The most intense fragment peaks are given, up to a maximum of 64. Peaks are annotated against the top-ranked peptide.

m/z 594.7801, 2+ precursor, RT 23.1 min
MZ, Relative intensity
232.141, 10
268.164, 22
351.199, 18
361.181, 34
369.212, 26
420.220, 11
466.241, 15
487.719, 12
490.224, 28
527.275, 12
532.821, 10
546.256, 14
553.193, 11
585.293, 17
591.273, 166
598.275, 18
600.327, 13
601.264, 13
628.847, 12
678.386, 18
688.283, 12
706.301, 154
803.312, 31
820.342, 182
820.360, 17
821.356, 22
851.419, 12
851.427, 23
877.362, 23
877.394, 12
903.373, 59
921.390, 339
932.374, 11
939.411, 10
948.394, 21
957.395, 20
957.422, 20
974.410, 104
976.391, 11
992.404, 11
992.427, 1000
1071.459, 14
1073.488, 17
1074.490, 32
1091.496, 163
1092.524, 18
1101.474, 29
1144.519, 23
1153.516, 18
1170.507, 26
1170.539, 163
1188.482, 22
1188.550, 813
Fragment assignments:
- 232.141: y2
- 361.181: y3
- 490.224: y4
- 591.273: y5
- 706.301: y6
- 820.342: y7
- 921.390: y8
- 992.427: y9
- 1091.496: y10
- 546.256: y10 2+
- 268.164: b3
- 369.212: b4
- 598.275: b6
- 957.422: b9
- 688.283: y6-H2O
- 803.312: y7-NH3
- 903.373: y8-H2O
- 974.410: y9-H2O
- 487.719: y9-H2O 2+
- 1073.488: y10-H2O
- 351.199: b4-H2O
- 939.411: b9-H2O
- 1188.550: precursor
First choice: PVATNDTEEGR 0.99
Error: +3.2 ppm | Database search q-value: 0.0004 | Precursor neutral mass: 1187.546 Da | Order not fixed by the main ion series: G10-R11

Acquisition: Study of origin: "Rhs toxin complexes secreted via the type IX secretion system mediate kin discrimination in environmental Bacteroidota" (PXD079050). Taxon: Chryseobacterium nematophagum. Conditions of this sample: material: culture supernatant (secreted proteins); time: overnight culture; extract: TCA precipitation. Peptides were produced with trypsin as the protease. Mass spectrometer: timsTOF HT.